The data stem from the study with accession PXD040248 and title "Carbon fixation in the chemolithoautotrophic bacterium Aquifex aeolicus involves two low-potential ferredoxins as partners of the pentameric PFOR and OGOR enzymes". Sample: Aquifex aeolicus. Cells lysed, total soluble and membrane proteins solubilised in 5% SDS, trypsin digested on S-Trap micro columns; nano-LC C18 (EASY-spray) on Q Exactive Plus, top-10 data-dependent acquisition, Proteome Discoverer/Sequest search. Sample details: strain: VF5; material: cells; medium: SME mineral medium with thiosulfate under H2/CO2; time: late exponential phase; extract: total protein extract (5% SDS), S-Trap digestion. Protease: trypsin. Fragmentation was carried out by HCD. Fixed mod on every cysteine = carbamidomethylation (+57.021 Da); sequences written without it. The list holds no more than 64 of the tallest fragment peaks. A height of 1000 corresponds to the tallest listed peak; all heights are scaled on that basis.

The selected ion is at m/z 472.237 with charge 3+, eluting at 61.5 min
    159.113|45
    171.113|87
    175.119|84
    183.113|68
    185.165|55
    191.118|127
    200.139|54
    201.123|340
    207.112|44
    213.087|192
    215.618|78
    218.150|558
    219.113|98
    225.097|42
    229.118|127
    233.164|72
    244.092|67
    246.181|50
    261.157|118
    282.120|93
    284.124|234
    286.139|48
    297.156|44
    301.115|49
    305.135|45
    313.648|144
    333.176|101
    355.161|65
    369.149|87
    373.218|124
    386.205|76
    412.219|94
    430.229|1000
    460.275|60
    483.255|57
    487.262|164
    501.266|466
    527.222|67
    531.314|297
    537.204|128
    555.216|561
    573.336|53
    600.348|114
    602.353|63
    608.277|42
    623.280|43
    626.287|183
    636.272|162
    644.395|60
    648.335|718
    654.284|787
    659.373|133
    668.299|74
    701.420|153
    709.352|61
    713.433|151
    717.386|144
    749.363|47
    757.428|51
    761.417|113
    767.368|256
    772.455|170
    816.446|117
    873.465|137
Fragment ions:
218.150 y2 +AK
333.176 y3 +D
430.229 y4 +P
215.618 y4²⁺
501.266 y5 +A
648.335 y6 +F
761.417 y7 +L
282.120 b3 +GSH
369.149 b4 +S
555.216 b6 +GE
654.284 b7 +V
767.368 b8 +L
200.139 y2-H2O
201.123 y2-NH3
412.219 y4-H2O
483.255 y5-H2O
537.204 b6-H2O
636.272 b7-H2O
749.363 b8-H2O
527.222 a6
626.287 a7
191.118 internal-FA-CO
213.087 internal-PD
219.113 internal-FA
225.097 internal-SH
284.124 internal-APD
286.139 internal-GEV
355.161 internal-APDA
Leading candidate: GSHSGEVLFAPDAK (firm, 99%)
Chemical formula: C62H95N17O21
Theoretical neutral mass: 1413.6888 Da
Cleavages seen: 9 of 13
Source protein: ATP-dependent Clp protease (clpC, O67325)
Position in protein: 69-82
Neutral mass: 1413.689 Da
Stretches of unproven order: G1-H3, G5-E6, A13-K14
Likely co-fragmented peptide: EVLLNPTR/2 at m/z 471.27, with y1 175.119, b2 229.118, y3 373.218, y4 487.262, y5 600.348, y6 713.433